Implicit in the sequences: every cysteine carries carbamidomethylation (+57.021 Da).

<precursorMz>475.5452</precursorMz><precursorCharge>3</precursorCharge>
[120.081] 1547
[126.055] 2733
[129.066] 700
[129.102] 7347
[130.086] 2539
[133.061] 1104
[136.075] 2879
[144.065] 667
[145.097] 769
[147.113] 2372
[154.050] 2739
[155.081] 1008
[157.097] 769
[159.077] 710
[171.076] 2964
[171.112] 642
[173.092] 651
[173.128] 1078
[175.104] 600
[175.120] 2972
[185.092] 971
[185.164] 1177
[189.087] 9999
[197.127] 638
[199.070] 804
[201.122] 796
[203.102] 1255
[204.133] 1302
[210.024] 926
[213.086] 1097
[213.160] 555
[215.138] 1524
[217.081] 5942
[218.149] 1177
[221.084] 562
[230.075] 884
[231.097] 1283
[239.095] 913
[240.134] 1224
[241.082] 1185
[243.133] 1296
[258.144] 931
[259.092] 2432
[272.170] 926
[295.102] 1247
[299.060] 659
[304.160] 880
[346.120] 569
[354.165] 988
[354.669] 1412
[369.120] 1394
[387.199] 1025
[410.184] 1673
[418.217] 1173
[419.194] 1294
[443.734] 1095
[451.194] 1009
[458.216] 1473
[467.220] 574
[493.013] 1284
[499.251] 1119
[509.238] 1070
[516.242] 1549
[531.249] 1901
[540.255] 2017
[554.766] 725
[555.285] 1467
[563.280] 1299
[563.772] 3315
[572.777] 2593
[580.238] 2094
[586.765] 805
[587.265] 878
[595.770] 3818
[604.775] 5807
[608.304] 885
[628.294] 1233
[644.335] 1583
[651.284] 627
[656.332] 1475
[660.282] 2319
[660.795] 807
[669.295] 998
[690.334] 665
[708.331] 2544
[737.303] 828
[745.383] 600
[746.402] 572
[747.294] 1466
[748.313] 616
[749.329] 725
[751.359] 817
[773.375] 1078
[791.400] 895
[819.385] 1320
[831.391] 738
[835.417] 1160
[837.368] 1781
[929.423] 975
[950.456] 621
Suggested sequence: SEEELEKEM(ox)ER - 0.99
Molecular formula: C56H93N15O26S
Monoisotopic mass: 1423.6137 Da
Precursor mass error: +0.1 ppm
Explained intensity: 39%
Precursor neutral mass: 1423.614 Da
Peak identities: y1 at 175.120 | y2 at 304.160 | y3 at 451.194 | y4 at 580.238 | y5 at 708.331 | y5++ at 354.669 | y6 at 837.368 | y6++ at 419.194 | y7 at 950.456 | y8++ at 540.255 | y9++ at 604.775 | y10++ at 669.295 | b2 at 217.081 | b3 at 346.120 | y3-CH4SO at 387.199 | y4-CH4SO at 516.242 | y5-CH4SO at 644.335 | y6-CH4SO at 773.375 | y6-H2O++ at 410.184 | y7-NH3++ at 467.220 | y8-H2O++ at 531.249 | y9-CH4SO++ at 572.777 | y9-H2O++ at 595.770 | y10-H2O++ at 660.282 | b2-H2O at 199.070 | a2 at 189.087

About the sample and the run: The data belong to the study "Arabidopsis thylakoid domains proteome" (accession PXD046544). Source species: Arabidopsis thaliana. Digestion: trypsin. Data were collected with HCD fragmentation on Q Exactive.